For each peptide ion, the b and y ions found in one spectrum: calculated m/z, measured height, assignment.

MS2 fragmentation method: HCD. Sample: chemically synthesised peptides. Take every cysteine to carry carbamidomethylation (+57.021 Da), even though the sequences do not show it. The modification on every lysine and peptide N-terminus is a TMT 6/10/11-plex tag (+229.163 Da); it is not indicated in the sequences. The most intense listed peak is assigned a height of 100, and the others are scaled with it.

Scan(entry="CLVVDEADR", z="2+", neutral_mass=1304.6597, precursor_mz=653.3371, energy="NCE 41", Mz=np.array([175.119, 290.146, 361.183, 390.201, 490.226, 503.285, 602.353, 605.253, 701.422, 704.321, 803.389, 816.449, 916.473, 945.491, 1016.528, 1131.555]), RelativeIntensity=np.array([100, 6, 28, 55, 73, 52, 59, 7, 18, 10, 13, 53, 15, 14, 3, 8]), label=["y(1)+", "y(2)+", "y(3)+", "b(1)+", "y(4)+", "b(2)+", "b(3)+", "y(5)+", "b(4)+", "y(6)+", "y(7)+", "b(5)+", "y(8)+", "b(6)+", "b(7)+", "b(8)+"])

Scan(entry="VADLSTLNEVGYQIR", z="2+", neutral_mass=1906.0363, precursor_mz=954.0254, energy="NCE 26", Mz=np.array([175.119, 288.203, 329.239, 400.276, 416.262, 515.303, 579.325, 628.387, 636.346, 715.419, 735.415, 816.466, 864.457, 929.551, 978.500, 1043.593, 1172.636, 1192.632, 1271.704, 1279.664, 1328.726, 1392.748, 1491.789, 1507.775, 1578.812, 1619.848, 1732.932]), RelativeIntensity=np.array([18, 3, 38, 17, 4, 100, 3, 21, 16, 15, 17, 9, 5, 12, 12, 7, 17, 10, 14, 18, 5, 48, 6, 10, 20, 2, 4]), label=["y(1)+", "y(2)+", "b(1)+", "b(2)+", "y(3)+", "b(3)+", "y(4)+", "b(4)+", "y(5)+", "b(5)+", "y(6)+", "b(6)+", "y(7)+", "b(7)+", "y(8)+", "b(8)+", "b(9)+", "y(10)+", "b(10)+", "y(11)+", "b(11)+", "y(12)+", "b(12)+", "y(13)+", "y(14)+", "b(13)+", "b(14)+"])

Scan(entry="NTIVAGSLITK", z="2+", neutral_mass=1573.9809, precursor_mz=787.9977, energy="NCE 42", Mz=np.array([344.213, 376.276, 445.261, 477.323, 558.345, 590.407, 657.413, 703.492, 728.450, 785.472, 790.524, 847.545, 872.504, 918.582, 985.588, 1017.651, 1098.672, 1130.735, 1231.782]), RelativeIntensity=np.array([59, 47, 100, 51, 71, 20, 42, 8, 17, 14, 5, 14, 18, 15, 6, 9, 3, 2, 1]), label=["b(1)+", "y(1)+", "b(2)+", "y(2)+", "b(3)+", "y(3)+", "b(4)+", "y(4)+", "b(5)+", "b(6)+", "y(5)+", "y(6)+", "b(7)+", "y(7)+", "b(8)+", "y(8)+", "b(9)+", "y(9)+", "y(10)+"])

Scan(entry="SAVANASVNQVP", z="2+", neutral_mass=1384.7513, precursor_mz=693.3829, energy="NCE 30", Mz=np.array([116.071, 215.139, 487.308, 558.345, 672.388, 743.425, 830.457, 929.525, 1043.568, 1171.627]), RelativeIntensity=np.array([31, 17, 26, 31, 50, 83, 100, 86, 36, 21]), label=["y(1)+", "y(2)+", "b(3)+", "b(4)+", "b(5)+", "b(6)+", "b(7)+", "b(8)+", "b(9)+", "b(10)+"])

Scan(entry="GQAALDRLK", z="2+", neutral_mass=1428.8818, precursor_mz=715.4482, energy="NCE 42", Mz=np.array([287.192, 376.276, 415.250, 437.290, 471.272, 486.287, 489.360, 557.324, 645.461, 670.409, 760.488, 785.435, 873.572, 941.537, 944.609, 1015.646, 1054.621, 1143.705]), RelativeIntensity=np.array([42, 62, 50, 6, 21, 40, 32, 50, 100, 28, 9, 76, 8, 9, 13, 16, 5, 6]), label=["b(1)+", "y(1)+", "b(2)+", "y(5)++", "b(7)++", "b(3)+", "y(2)+", "b(4)+", "y(3)+", "b(5)+", "y(4)+", "b(6)+", "y(5)+", "b(7)+", "y(6)+", "y(7)+", "b(8)+", "y(8)+"])

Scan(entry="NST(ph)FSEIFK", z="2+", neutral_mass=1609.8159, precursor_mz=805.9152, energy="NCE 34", Mz=np.array([344.213, 376.276, 431.245, 523.344, 612.259, 636.428, 852.503, 975.402, 999.571, 1088.486]), RelativeIntensity=np.array([70, 82, 43, 85, 9, 50, 62, 11, 100, 10]), label=["b(1)+", "y(1)+", "b(2)+", "y(2)+", "b(3)+", "y(3)+", "y(5)+", "b(6)+", "y(6)+", "b(7)+"])

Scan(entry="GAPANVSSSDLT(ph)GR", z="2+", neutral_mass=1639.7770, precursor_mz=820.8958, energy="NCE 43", Mz=np.array([175.119, 232.140, 287.192, 358.229, 455.282, 526.319, 640.362, 739.430, 826.462, 1115.553]), RelativeIntensity=np.array([48, 51, 86, 100, 12, 27, 68, 15, 9, 16]), label=["y(1)+", "y(2)+", "b(1)+", "b(2)+", "b(3)+", "b(4)+", "b(5)+", "b(6)+", "b(7)+", "b(10)+"])

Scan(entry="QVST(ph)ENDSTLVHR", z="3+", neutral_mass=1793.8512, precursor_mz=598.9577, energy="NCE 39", Mz=np.array([156.593, 175.119, 206.127, 262.669, 312.178, 356.709, 358.229, 411.246, 457.297, 471.244, 524.330, 544.329, 625.378, 712.410, 827.437, 941.480]), RelativeIntensity=np.array([3, 54, 2, 5, 42, 7, 81, 58, 100, 3, 46, 17, 39, 42, 21, 12]), label=["y(2)++", "y(1)+", "y(3)++", "y(4)++", "y(2)+", "y(6)++", "b(1)+", "y(3)+", "b(2)+", "y(8)++", "y(4)+", "b(3)+", "y(5)+", "y(6)+", "y(7)+", "y(8)+"])

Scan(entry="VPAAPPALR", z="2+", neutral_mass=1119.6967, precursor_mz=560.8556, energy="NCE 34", Mz=np.array([175.119, 329.239, 396.740, 456.293, 497.328, 553.346, 568.366, 624.383, 695.420, 792.473, 833.508, 946.592]), RelativeIntensity=np.array([14, 79, 3, 1, 3, 10, 19, 4, 3, 100, 4, 2]), label=["y(1)+", "b(1)+", "y(8)++", "y(4)+", "b(3)+", "y(5)+", "b(4)+", "y(6)+", "y(7)+", "y(8)+", "b(7)+", "b(8)+"])

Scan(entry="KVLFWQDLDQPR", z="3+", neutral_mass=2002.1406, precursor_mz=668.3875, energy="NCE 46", Mz=np.array([175.119, 272.172, 294.218, 343.752, 400.230, 400.294, 473.828, 515.257, 566.868, 587.428, 628.341, 630.897, 686.497, 688.411, 743.368, 799.581, 802.466, 871.427, 946.649, 1057.506, 1204.575, 1317.659, 1416.727]), RelativeIntensity=np.array([61, 48, 76, 78, 100, 90, 42, 11, 10, 50, 48, 5, 23, 22, 13, 20, 1, 10, 10, 9, 6, 4, 2]), label=["y(1)+", "y(2)+", "b(1)++", "b(2)++", "y(3)+", "b(3)++", "b(4)++", "y(4)+", "b(5)++", "b(1)+", "y(5)+", "b(6)++", "b(2)+", "b(7)++", "y(6)+", "b(3)+", "b(9)++", "y(7)+", "b(4)+", "y(8)+", "y(9)+", "y(10)+", "y(11)+"])

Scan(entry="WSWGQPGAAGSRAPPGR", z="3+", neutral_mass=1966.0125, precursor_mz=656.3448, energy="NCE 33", Mz=np.array([175.119, 327.196, 416.250, 426.246, 497.283, 503.282, 547.297, 611.326, 639.837, 689.361, 732.876, 735.876, 746.382, 771.394, 776.392, 819.921, 874.441, 896.958]), RelativeIntensity=np.array([44, 5, 47, 40, 30, 26, 38, 10, 49, 31, 30, 33, 27, 15, 100, 7, 78, 47]), label=["y(1)+", "y(6)++", "b(1)+", "y(4)+", "y(5)+", "b(2)+", "y(12)++", "y(13)++", "y(14)++", "b(3)+", "y(15)++", "b(12)++", "b(4)+", "b(13)++", "y(16)++", "b(14)++", "b(5)+", "b(16)++"])

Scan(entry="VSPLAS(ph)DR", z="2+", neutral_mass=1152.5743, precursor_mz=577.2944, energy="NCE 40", Mz=np.array([175.119, 290.146, 329.239, 413.179, 416.271, 626.407, 697.445, 864.443]), RelativeIntensity=np.array([100, 8, 33, 11, 40, 25, 5, 4]), label=["y(1)+", "y(2)+", "b(1)+", "y(7)++", "b(2)+", "b(4)+", "b(5)+", "b(6)+"])